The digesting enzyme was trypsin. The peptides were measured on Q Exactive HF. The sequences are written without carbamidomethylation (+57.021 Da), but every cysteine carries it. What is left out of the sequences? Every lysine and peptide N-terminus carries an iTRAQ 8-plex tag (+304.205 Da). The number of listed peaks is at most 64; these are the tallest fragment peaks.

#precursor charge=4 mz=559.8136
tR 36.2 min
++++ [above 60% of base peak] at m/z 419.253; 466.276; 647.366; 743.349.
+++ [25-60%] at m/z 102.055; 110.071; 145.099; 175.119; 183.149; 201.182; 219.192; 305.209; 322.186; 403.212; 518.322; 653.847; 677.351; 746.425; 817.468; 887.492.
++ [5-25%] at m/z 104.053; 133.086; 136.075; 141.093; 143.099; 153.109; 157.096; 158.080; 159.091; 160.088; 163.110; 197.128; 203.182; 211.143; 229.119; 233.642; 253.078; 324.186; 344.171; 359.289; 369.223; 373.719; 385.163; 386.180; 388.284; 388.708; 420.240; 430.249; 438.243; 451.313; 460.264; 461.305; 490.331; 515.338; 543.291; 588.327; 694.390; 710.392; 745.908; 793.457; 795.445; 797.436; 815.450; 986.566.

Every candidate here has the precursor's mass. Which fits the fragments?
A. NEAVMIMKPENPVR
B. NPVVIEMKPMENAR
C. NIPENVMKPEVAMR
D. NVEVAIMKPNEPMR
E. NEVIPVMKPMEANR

Choice D (NVEVAIMKPNEPMR). Compare the matched b and y ions: 2 for A, 2 for B, 2 for C, 13 for D and 4 for E.

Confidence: 0.99
Fragment assignments: 419.253 -> b1, 743.349 -> y6, 647.366 -> b3, 518.322 -> b2, 175.119 -> y1, 746.425 -> b4, 102.055 -> Imm-E, 653.847 -> y8++, 403.212 -> y3, 817.468 -> b5, 745.908 -> y10++, 710.392 -> y9++, 588.327 -> y7++, 386.180 -> y3-NH3, 795.445 -> y11++, 490.331 -> a2, 104.053 -> Imm-M